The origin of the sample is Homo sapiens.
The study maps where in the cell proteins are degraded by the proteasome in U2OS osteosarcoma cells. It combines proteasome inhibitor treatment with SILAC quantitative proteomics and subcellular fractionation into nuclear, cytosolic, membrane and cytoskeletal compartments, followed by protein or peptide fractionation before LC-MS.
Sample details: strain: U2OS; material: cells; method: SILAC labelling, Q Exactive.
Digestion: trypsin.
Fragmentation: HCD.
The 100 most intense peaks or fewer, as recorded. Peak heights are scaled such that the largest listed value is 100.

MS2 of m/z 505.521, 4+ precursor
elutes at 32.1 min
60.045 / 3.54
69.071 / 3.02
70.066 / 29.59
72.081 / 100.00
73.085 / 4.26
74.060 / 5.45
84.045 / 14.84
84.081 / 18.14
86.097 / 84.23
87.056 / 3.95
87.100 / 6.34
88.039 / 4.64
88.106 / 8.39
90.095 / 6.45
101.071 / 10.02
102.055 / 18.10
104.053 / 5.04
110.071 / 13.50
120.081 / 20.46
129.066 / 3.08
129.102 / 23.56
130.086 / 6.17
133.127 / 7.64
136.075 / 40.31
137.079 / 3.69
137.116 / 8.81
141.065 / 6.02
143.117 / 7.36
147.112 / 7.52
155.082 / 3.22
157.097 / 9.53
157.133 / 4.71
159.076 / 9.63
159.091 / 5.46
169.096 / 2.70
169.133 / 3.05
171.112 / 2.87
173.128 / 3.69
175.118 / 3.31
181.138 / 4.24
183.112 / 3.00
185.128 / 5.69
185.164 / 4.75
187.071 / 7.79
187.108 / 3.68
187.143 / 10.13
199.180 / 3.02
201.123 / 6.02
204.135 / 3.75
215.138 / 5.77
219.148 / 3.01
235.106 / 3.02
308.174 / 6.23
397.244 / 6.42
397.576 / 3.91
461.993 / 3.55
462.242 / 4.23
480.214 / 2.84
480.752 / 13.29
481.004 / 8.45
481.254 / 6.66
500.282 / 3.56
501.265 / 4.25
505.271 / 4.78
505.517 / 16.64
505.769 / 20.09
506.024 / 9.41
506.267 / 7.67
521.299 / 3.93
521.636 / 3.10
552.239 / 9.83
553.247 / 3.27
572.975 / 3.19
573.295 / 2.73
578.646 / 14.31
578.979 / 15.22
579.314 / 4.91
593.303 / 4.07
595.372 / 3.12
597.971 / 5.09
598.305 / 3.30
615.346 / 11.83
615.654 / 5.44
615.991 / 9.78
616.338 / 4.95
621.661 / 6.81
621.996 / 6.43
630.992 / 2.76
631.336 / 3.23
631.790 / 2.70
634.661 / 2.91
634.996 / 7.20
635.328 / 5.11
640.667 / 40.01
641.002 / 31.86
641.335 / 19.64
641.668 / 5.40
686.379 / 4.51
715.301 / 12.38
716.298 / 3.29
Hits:
1) VGEGDKEDATRRFQILGK (0.90)
Share of listed intensity explained: 63%
Cleavages seen: 7 of 17
Measured neutral mass: 2018.055 Da
Order not fixed by the main ion series: G4-D5, K6-D8, A9-L16
Marked peaks: Imm-V (72.08); Imm-V M+1 (73.09); y1++ (74.06); Imm-E-H2O (84.05); Imm-K-NH3 (84.08); Imm-L/I (86.10); Imm-L/I M+1 (87.10); Imm-D (88.04); Imm-Q (101.07); Imm-E (102.06); Imm-F (120.08); a2 (129.10); y1-NH3 (130.09); internal-LG-CO (143.12); y1 (147.11); b2 (157.10); internal-GE-CO (159.08); internal-LG (171.11); internal-GE (187.07); y2-NH3 (187.11); y2 (204.14); y10+++ (397.24); y10+++ M+1 (397.58); y17++++ (480.75); y17++++ M+1 (481.00); y17++++ M+2 (481.25); parent-NH3++++ (501.27); parent++++ (505.52); parent++++ M+1 (505.77); parent++++ M+2 (506.02); y13+++ (521.30); y13+++ M+1 (521.64); y15+++ (578.65); y15+++ M+1 (578.98); y15+++ M+2 (579.31); y16+++ (621.66); y16+++ M+1 (622.00); y17+++ (640.67); y17+++ M+1 (641.00); y17+++ M+2 (641.34); y17+++ M+3 (641.67)